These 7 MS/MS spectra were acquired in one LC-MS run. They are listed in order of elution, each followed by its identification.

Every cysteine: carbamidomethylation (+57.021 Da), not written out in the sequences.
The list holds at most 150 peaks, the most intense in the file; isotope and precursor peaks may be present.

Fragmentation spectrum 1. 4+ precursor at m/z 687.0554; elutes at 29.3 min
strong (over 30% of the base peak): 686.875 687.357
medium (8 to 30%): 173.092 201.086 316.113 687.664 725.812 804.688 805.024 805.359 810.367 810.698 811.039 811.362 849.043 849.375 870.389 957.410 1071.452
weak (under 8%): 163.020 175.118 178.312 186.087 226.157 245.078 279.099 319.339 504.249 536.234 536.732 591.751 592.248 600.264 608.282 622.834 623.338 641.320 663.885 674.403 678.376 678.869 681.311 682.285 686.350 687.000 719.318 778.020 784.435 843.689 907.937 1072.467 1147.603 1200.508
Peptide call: AEDPSDRPLEGQSYQNSGGDHSQNR with an M+1 precursor, probability 0.85 / anything else, probability 0.15
Modifications: none
Backbone bonds with an ion: 10 of 24
Protein's organism: Zalophus californianus
Annotation:
810.698	y22+++ iso1
173.092	a2+
1071.452	y10+
201.086	b2+
810.367	y22+++
811.039	y22+++ iso2
316.113	b3+
870.389	y8+
957.410	y9+
591.751	y11-NH3++
641.320	y5+
600.264	y11++
504.249	y4+
592.248	y11-NH3++ iso1
536.234	y10++
536.732	y10++ iso1
175.118	y1+
778.020	y21+++
245.078	internal ED
186.087	internal GQ

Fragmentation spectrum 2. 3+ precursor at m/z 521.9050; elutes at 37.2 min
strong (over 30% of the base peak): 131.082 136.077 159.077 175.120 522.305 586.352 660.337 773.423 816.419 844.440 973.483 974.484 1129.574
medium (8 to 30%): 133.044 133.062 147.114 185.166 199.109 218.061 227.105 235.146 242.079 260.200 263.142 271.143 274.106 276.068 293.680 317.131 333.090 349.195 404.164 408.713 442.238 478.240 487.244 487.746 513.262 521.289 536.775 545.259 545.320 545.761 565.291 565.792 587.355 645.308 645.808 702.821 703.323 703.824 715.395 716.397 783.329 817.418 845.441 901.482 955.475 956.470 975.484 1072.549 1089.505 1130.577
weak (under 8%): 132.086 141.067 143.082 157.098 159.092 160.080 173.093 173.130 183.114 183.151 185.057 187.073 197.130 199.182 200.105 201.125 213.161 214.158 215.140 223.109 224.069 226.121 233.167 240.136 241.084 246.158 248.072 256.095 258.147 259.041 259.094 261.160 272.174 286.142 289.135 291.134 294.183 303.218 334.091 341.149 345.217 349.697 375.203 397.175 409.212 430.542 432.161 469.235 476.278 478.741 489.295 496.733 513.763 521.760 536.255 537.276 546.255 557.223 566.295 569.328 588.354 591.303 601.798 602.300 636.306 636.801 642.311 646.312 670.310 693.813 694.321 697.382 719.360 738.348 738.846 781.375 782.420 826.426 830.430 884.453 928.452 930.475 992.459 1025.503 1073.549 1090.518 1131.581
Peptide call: SADCGVEEEPWKR with an M+1 precursor, probability 0.99
Modifications: only the fixed ones
Backbone bonds with an ion: 11 of 12
Protein's organism: Zalophus californianus
Annotation:
131.082	a2+
586.352	y4+
973.483	y7+
159.077	b2+
974.484	y7+ iso1
844.440	y6+
175.120	y1+
1129.574	y9+
565.291	y9++
587.355	y4+ iso1
715.395	y5+
333.090	internal DCG
199.109	internal EP-CO
702.821	y11++
1130.577	y9+ iso1
703.323	y11++ iso1
645.308	y10++
845.441	y6+ iso1
565.792	y9++ iso1
478.240	y7-H2O++
276.068	internal DC
645.808	y10++ iso1
227.105	internal EP
487.244	y7++
293.680	y4++
955.475	y7-H2O+
1072.549	y8+
274.106	b3+
317.131	internal CGV
956.470	y7-H2O+ iso1
716.397	y5+ iso1
975.484	y7+ iso2
133.044	imm(C(cam))
218.061	internal CG
536.775	y8++
703.824	y11++ iso2
349.195	y5-H2O++
487.746	y7++ iso1
157.098	internal GV
489.295	y3+
303.218	y2+
478.741	y7-H2O++ iso1
646.312	y10++ iso2
1073.549	y8+ iso1
248.072	internal DC-CO
241.084	internal EE-H2O
1131.581	y9+ iso2
566.295	y9++ iso2
259.094	internal EE
588.354	y4+ iso2
826.426	y6-H2O+
636.306	y10-H2O++
286.142	internal GVE
432.161	internal DCGV
537.276	y8++ iso1
294.183	y4++ iso1
430.542	y10+++
349.697	y5-H2O++ iso1
697.382	y5-H2O+
334.091	internal DCG iso1
569.328	y4-NH3+
693.813	y11-H2O++
187.073	internal AD
141.067	b2-H2O+
132.086	a2+ iso1
160.080	b2+ iso1
159.092	imm(W)
256.095	b3-H2O+

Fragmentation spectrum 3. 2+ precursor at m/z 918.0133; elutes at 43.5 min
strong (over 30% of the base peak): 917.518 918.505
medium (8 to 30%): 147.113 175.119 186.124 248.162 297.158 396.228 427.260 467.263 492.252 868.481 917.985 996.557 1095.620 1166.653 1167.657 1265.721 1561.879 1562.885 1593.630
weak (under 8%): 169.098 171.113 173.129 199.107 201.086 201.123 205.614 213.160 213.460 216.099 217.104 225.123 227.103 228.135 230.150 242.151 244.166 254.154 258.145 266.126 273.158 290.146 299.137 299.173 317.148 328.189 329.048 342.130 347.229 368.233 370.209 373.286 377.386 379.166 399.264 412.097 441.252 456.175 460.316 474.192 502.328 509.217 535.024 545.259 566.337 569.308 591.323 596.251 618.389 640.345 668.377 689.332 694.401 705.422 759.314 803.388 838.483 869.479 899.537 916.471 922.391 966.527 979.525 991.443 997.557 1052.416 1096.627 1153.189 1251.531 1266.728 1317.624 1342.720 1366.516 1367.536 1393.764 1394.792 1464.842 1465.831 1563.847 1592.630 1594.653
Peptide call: SGKPAQVAVQYSGTLVTK with an M+1 precursor, probability 0.99
Modifications: none
Backbone bonds with an ion: 14 of 17
Protein's organism: Zalophus californianus
Annotation:
917.518	prec++
297.158	internal PAQ
1166.653	y11+
248.162	y2+
868.481	y8+
396.228	internal PAQV
1561.879	y15+
996.557	y9+
467.263	internal PAQVA
1562.885	y15+ iso1
1095.620	y10+
1167.657	y11+ iso1
1265.721	y12+
147.113	y1+
379.166	internal QYS
869.479	y8+ iso1
347.229	y3+
273.158	b3+
997.557	y9+ iso1
441.252	b5+
705.422	y7+
618.389	y6+
1096.627	y10+ iso1
1266.728	y12+ iso1
299.173	internal AQV
370.209	b4+
1464.842	y14+
668.377	b7+
838.483	b9+
460.316	y4+
569.308	b6+
966.527	b10+
1393.764	y13+
566.337	internal PAQVAV
230.150	y2-H2O+
979.525	y9-NH3+

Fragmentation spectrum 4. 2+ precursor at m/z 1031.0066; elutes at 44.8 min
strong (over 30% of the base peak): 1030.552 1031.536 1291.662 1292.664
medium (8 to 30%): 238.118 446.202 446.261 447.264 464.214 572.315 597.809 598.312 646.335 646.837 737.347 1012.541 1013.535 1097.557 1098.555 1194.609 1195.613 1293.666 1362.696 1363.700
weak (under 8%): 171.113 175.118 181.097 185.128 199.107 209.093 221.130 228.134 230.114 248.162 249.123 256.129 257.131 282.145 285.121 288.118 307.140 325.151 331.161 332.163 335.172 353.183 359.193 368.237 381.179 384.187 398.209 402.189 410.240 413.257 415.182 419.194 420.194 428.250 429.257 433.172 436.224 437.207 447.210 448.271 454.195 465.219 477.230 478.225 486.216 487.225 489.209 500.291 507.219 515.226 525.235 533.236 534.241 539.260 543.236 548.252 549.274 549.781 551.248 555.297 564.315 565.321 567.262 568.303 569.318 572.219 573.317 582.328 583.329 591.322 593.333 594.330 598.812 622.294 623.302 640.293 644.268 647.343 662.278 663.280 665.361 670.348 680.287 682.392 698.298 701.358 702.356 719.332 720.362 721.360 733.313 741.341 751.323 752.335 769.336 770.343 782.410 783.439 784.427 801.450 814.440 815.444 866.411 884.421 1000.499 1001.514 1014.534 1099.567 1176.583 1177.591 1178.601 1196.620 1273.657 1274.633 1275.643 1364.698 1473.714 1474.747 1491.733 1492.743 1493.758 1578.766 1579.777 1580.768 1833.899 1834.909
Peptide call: EPGPTSEAPPPGEIEPGSGVR with an M+1 precursor, probability 0.99
Modifications: none
Backbone bonds with an ion: 13 of 20
Protein's organism: Zalophus californianus
Annotation:
1291.662	y13+
1292.664	y13+ iso1
572.315	y6+
1194.609	y12+
1362.696	y14+
597.809	y12++
646.335	y13++
1097.557	y11+
1293.666	y13+ iso2
646.837	y13++ iso1
464.214	b5-H2O+
1195.613	y12+ iso1
1363.700	y14+ iso1
598.312	y12++ iso1
1098.555	y11+ iso1
573.317	y6+ iso1
1491.733	y15+
814.440	y8+
1274.633	y13-NH3+
256.129	a3+
701.358	y7+
199.107	a2+
175.118	y1+
1579.777	y16+ iso1
769.336	b8+
1000.499	y10+
1492.743	y15+ iso1
1196.620	y12+ iso2
1578.766	y16+
1275.643	y13-NH3+ iso1
465.219	b5-H2O+ iso1
623.302	internal PPGEIE
1273.657	y13-H2O+
741.341	a8+
1834.909	y19+ iso1
647.343	y13++ iso2
751.323	b8-H2O+
1833.899	y19+
698.298	b7+
815.444	y8+ iso1
353.183	a4+
1099.567	y11+ iso2
551.248	b6-H2O+
1177.591	y12-NH3+
598.812	y12++ iso2
486.216	internal PTSEA
770.343	b8+ iso1
680.287	b7-H2O+
1364.698	y14+ iso2
478.225	internal PPPGE
702.356	y7+ iso1
1178.601	y12-NH3+ iso1
1580.768	y16+ iso2
257.131	a3+ iso1
381.179	b4+
209.093	b2-H2O+
1493.758	y15+ iso2
415.182	internal PTSE
288.118	internal SEA
1473.714	y15-H2O+

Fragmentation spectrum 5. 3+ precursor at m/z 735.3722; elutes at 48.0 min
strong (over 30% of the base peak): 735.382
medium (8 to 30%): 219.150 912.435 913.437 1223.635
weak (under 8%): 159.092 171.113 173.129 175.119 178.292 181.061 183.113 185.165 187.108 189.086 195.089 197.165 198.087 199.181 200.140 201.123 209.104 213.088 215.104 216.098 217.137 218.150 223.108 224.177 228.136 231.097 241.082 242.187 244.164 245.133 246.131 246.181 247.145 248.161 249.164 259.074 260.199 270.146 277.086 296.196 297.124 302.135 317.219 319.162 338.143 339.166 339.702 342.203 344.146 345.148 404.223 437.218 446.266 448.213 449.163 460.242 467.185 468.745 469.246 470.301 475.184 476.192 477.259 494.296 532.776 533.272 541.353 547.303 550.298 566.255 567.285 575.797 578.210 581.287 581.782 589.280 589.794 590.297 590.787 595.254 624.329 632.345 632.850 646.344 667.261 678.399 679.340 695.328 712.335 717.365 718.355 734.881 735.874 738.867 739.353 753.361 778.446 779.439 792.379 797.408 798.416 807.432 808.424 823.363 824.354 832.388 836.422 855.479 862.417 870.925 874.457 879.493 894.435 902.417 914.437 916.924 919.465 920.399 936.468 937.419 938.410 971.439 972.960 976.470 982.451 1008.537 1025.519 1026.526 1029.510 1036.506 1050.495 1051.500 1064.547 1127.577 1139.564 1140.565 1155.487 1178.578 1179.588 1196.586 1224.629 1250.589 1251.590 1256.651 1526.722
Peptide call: KLLDAHEEQNIDSYTEAVK with an M+1 precursor, probability 0.99
Modifications: none
Backbone bonds with an ion: 13 of 18
Protein's organism: Zalophus californianus
Annotation:
912.435	y8+
913.437	y8+ iso1
797.408	y7+
590.297	b10++ iso1
936.468	b8+
589.794	b10++
246.181	y2+
317.219	y3+
1025.519	y9+
678.399	b6+
581.287	b10-NH3++
1139.564	y10+
448.213	y8-NH3++
547.303	y5+
532.776	b9++
302.135	internal TEA
798.416	y7+ iso1
695.328	b12-NH3++
468.745	b8++
1140.565	y10+ iso1
1178.578	b10+
919.465	b8-NH3+
1179.588	b10+ iso1
1064.547	b9+
914.437	y8+ iso2
1250.589	y11-NH3+
807.432	b7+
242.187	b2+
1029.510	y18-NH3++
823.363	y14-NH3++
404.223	b7++
469.246	b8++ iso1
646.344	b11++
224.177	b2-H2O+
1251.590	y11-NH3+ iso1
446.266	y4+
972.960	y17-NH3++
339.702	b6++
1026.526	y9+ iso1
470.301	b4+
738.867	b13-NH3++
437.218	internal LDAH
870.925	b15-NH3++
342.203	internal LLD
894.435	y8-H2O+
779.439	a7+

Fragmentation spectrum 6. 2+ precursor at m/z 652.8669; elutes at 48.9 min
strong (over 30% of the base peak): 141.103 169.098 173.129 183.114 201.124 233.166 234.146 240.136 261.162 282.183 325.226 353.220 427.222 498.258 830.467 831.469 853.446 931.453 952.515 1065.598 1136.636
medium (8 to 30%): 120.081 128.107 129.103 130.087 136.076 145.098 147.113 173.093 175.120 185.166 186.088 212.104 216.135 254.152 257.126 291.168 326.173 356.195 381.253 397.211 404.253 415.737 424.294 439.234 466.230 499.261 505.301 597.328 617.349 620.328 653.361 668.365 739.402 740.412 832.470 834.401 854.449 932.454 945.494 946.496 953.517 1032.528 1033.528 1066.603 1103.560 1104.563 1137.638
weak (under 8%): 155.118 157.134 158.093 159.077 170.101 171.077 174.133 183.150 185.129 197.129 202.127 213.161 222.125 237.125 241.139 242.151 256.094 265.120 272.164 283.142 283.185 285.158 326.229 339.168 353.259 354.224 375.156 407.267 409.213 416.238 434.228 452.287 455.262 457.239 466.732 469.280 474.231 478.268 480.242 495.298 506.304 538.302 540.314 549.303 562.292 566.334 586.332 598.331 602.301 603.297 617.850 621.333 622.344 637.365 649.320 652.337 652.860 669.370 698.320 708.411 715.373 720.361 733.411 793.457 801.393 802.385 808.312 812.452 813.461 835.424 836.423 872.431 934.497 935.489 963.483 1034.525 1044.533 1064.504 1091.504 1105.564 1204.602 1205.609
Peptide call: APALVNAAVTYSK, probability 0.99
Modifications: none
Backbone bonds with an ion: 12 of 12
Annotation:
169.098	b2+
240.136	b3+
853.446	y8+
952.515	y9+
141.103	a2+
498.258	y4+
282.183	internal PAL
173.129	internal VT-CO
1136.636	y11+
1065.598	y10+
427.222	y8++
325.226	a4+
183.114	internal VT-H2O
234.146	y2+
201.124	internal VT
353.220	b4+
953.517	y9+ iso1
668.365	y6+
854.449	y8+ iso1
739.402	y7+
597.328	y5+
397.211	y3+
129.103	y1-H2O+
254.152	internal AVT-H2O
147.113	y1+
1137.638	y11+ iso1
136.076	imm(Y)
1066.603	y10+ iso1
356.195	internal VNAA
617.349	y12++
381.253	internal PALV
424.294	a5+
326.173	y6-NH3++
257.126	internal NAA
186.088	internal NA
185.166	internal LV-CO
499.261	y4+ iso1
216.135	y2-H2O+
130.087	y1-NH3+
740.412	y7+ iso1
452.287	b5+
836.423	y8-NH3+
637.365	b7+
157.134	internal AL-CO
213.161	internal LV
669.370	y6+ iso1
617.850	y12++ iso1
222.125	b3-H2O+
185.129	internal AL
241.139	b3+ iso1
285.158	internal VNA
566.334	b6+
935.489	y9-NH3+
495.298	internal PALVN
283.185	internal PAL iso1
170.101	b2+ iso1
242.151	internal AAV
934.497	y9-H2O+
326.229	a4+ iso1
549.303	b6-NH3+
202.127	internal VT iso1
272.164	internal AVT
708.411	b8+
237.125	internal TY-CO
174.133	internal VT-CO iso1
598.331	y5+ iso1
354.224	b4+ iso1
265.120	internal TY
158.093	internal NA-CO

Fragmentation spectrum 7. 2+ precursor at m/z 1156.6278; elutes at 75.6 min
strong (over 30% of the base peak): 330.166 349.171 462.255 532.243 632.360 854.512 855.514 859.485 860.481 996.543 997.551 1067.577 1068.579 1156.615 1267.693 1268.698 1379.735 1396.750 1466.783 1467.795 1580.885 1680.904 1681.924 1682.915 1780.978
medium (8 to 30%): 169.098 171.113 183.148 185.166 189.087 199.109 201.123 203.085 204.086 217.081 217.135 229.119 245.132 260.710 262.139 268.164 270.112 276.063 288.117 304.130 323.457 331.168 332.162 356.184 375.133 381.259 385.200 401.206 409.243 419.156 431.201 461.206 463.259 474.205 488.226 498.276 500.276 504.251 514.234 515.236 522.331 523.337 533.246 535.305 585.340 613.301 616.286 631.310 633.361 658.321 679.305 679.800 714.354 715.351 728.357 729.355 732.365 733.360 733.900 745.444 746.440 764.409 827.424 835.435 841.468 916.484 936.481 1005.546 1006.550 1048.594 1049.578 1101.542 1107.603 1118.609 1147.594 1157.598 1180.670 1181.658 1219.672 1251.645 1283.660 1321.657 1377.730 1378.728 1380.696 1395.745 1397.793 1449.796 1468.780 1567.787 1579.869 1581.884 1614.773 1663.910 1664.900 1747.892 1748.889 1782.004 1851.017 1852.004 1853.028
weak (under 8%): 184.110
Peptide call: TDLMAVTLAQSLAHNIGIISDK with an M+1 precursor, probability 0.99
Modifications: none
Backbone bonds with an ion: 18 of 21
Protein's organism: Zalophus californianus
Annotation:
330.166	b3+
1467.795	y14+ iso1
532.243	b5+
349.171	y3+
1580.885	y15+ iso1
632.360	y6+
1396.750	y13+ iso1
1466.783	y14+
996.543	y9+
1267.693	y12+
997.551	y9+ iso1
1068.579	y10+ iso1
1268.698	y12+ iso1
1680.904	y16+
860.481	y8+ iso1
462.255	y4+
859.485	y8+
1067.577	y10+
1379.735	y13-NH3+ iso1
217.081	b2+
533.246	b5+ iso1
1395.745	y13+
262.139	y2+
1378.728	y13-NH3+
1579.869	y15+
745.444	y7+
714.354	b7-H2O+
841.468	y8-H2O+
631.310	b6+
1664.900	y16-NH3+ iso1
514.234	b5-H2O+
461.206	b4+
331.168	b3+ iso1
1851.017	y18+
1049.578	y10-H2O+
1180.670	y11+
515.236	b5-H2O+ iso1
715.351	b7-H2O+ iso1
1147.594	prec-NH3++
732.365	b7+
1581.884	y15+ iso2
1663.910	y16-NH3+
613.301	b6-H2O+
1377.730	y13-H2O+
633.361	y6+ iso1
827.424	b8-H2O+
504.251	a5+
463.259	y4+ iso1
733.900	y14++
916.484	b9+
189.087	a2+

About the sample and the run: The analysed material came from Zalophus californianus. Proteomics of cerebrospinal fluid from stranded California sea lions to find candidate biomarkers of domoic acid toxicosis. Animals were grouped as acute toxicosis (n=8), chronic toxicosis (n=19) or no toxicosis (n=13), with 40 post-mortem CSF samples analysed label-free. Digestion: trypsin. Recorded on Orbitrap Fusion Lumos.